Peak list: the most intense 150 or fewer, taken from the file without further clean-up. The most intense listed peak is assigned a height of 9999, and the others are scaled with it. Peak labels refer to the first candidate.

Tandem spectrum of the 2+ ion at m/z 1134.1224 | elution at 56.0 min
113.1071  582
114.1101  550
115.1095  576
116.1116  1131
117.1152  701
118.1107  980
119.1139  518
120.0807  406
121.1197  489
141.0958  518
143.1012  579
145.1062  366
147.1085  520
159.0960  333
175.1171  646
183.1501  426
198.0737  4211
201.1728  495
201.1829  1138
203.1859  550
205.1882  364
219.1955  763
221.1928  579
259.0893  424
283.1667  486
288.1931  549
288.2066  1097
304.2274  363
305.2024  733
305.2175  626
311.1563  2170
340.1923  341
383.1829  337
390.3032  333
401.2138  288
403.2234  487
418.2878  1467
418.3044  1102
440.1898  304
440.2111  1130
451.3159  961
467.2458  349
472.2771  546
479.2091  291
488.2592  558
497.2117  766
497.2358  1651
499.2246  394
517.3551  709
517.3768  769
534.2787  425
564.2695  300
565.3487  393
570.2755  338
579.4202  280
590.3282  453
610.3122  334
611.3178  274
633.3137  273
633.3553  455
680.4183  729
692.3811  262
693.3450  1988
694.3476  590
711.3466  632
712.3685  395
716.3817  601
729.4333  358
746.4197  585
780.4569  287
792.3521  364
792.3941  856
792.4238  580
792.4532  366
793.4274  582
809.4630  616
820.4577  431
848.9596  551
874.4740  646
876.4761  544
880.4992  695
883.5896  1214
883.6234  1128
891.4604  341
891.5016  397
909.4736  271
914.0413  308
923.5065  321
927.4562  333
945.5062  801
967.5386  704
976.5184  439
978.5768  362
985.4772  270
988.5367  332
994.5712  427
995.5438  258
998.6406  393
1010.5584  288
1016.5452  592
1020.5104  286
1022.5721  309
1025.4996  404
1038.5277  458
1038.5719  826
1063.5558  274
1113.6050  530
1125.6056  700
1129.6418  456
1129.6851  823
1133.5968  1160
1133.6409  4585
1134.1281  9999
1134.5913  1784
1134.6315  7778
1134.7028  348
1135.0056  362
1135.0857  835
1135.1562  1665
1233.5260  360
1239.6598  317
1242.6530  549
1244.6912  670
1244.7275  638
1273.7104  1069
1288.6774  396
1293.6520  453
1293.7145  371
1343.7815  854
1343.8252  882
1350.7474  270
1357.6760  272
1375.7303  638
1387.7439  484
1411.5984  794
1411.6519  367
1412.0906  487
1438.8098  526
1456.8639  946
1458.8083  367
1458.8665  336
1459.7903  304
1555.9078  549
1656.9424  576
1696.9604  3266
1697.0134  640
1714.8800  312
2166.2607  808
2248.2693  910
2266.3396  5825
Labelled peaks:
| m/z | ion |
|---|---|
| 175.1171 | y1 +R |
| 488.2592 | y5 |
| 716.3817 | y7 +VE |
| 976.5184 | y9 +FI |
| 1063.5558 | y10 +S |
| 1273.7104 | y12 +PL |
| 1387.7439 | y13 +N |
| 418.3044 | b1 +(itraq8)-L |
| 517.3551 | b2 +V |
| 680.4183 | b3 +Y |
| 809.4630 | b4 +E |
| 880.4992 | b5 +A |
| 994.5712 | b6 +N |
| 1438.8098 | b10 |
| 390.3032 | a1 |
| 1125.6056 | precursor-NH3^2 |
| 1134.1281 | precursor^2 |
| 113.1071 | reporter ion |
| 114.1101 | reporter ion |
| 115.1095 | reporter ion |
| 116.1116 | reporter ion |
| 117.1152 | reporter ion |
| 118.1107 | reporter ion |
| 119.1139 | reporter ion |
| 121.1197 | reporter ion |
| 1134.6315 | precursor^2 13C |
Interpretation: (itraq8)-LVYEANPLSFIVEQAGGR (prob. 0.90)
Modified residues: an iTRAQ 8-plex tag on the N-terminus; Formula: C96[13C]7H163N26[15N]O30; Calculated mass: 2266.2264 Da; Precursor mass error: +1.7 ppm; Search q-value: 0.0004; Source protein: fructose-bisphosphatase (Ahy_B03g063337, A0A444ZWW0); Species: Arachis hypogaea

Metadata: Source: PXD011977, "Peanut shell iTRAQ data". Sample source (organism): Arachis hypogaea. Sample conditions: run type: fraction series; material: shell; extract: high-pH reversed-phase peptide fraction; itraq channels: mixed treatment conditions. Digestion: trypsin. Instrument = TripleTOF 5600.